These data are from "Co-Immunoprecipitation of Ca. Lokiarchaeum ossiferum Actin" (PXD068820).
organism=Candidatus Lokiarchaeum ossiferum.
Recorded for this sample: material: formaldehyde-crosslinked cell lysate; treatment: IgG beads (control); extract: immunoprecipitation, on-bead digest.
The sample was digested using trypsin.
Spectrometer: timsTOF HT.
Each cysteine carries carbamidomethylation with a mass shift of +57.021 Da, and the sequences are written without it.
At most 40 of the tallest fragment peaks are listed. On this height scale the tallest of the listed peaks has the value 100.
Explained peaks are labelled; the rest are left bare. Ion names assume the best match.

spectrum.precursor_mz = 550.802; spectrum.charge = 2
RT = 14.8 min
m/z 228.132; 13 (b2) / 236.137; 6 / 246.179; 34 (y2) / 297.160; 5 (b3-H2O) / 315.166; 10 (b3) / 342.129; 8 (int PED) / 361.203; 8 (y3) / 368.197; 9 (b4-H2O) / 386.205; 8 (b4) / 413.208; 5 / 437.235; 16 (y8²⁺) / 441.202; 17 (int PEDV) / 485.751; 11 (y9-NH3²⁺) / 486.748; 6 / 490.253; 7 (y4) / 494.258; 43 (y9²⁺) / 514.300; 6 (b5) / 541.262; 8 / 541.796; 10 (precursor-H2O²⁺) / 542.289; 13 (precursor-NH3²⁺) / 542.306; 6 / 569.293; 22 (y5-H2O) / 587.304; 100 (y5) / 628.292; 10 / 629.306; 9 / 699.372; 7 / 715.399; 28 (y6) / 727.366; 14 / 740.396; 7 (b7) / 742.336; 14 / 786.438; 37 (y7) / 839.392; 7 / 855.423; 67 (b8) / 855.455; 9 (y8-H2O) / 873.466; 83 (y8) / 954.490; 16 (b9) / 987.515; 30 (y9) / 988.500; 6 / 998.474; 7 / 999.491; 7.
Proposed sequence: LNSAKPEDVK (99%)
Mods: none | Monoisotopic mass: 1099.5873 Da | Source protein: GTPase (NEF87_004676, A0ABY6I0P9) | Organism: Candidatus Lokiarchaeum | Observed mass: 1099.589 Da | Order not fixed by the main ion series: none